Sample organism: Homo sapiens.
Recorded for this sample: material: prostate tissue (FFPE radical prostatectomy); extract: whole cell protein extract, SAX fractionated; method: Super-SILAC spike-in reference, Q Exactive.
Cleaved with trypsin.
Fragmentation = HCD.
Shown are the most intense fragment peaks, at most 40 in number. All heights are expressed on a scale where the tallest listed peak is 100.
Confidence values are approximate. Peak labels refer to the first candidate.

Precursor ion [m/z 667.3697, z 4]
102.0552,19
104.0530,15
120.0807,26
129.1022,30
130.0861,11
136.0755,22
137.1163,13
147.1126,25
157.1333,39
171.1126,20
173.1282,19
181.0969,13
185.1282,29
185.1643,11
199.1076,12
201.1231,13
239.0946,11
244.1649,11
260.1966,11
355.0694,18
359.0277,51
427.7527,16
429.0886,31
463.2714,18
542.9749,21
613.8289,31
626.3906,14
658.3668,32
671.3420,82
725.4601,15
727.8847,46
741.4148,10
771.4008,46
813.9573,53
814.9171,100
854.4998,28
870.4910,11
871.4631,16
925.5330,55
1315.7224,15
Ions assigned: Imm-E = 102.0552 | y1-H2O = 129.1022 | y1-NH3 = 130.0861 | Imm-Y = 136.0755 | y1 = 147.1126 | a2 = 157.1333 | internal-AV = 171.1126 | internal-LS-CO = 173.1282 | b2 = 185.1282 | internal-LS = 201.1231 | y2 = 260.1966 | b8++ = 427.7527 | b9++ = 463.2714 | y11++ = 613.8289 | b6 = 626.3906 | y12++ = 671.3420 | b7 = 725.4601 | y13++ = 727.8847 | y14++ = 771.4008 | y15++ = 814.9171 | b8 = 854.4998 | y7 = 870.4910 | y16++ = 871.4631 | b9 = 925.5330
Possible sequences:
* AIEKLAVEALSSLDGDLAGRYYALK (prob. 0.99)
Modified residues: none
Elemental formula: C120H196N30O38
Calculated monoisotopic mass: 2665.4327 Da
Precursor error: +6.4 ppm
Explained intensity: 68%
Protein's organism: Homo sapiens
Observed mass: 2665.450 Da
Stretches of unproven order: A1-I2, E3-A6, G15-A18, G19-A23